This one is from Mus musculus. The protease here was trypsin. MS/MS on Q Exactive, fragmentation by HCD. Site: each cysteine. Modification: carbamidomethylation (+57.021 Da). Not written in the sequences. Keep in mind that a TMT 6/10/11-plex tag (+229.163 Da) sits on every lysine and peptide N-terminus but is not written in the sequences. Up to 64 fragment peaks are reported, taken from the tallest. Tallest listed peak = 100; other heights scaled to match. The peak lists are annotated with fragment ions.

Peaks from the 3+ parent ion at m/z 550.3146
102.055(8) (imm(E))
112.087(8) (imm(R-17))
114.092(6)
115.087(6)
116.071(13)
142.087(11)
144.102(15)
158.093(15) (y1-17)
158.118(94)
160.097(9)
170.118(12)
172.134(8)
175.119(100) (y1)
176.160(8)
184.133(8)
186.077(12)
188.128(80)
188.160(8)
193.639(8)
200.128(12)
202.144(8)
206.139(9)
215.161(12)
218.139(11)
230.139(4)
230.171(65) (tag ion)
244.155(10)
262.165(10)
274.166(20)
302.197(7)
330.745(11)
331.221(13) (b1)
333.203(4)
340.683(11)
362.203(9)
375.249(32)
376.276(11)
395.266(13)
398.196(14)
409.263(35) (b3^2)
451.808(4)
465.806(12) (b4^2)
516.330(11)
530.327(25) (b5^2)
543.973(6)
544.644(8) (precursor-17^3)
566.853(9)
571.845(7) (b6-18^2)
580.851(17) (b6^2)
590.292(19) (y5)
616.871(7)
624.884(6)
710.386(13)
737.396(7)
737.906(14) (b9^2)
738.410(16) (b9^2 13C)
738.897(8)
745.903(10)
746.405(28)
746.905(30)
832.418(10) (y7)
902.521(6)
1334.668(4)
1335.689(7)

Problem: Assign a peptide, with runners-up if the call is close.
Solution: {"TKELETAQDR": "very high, 99%"}

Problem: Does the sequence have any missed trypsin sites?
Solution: 1, on the C-terminal side of K2.

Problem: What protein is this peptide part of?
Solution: Nucleoprotein TPR (Tpr, F6ZDS4), residues 170 to 179.

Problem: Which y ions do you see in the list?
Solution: y1, y5 and y7.

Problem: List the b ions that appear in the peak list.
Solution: b1, b3, b4, b5, b6 and b9.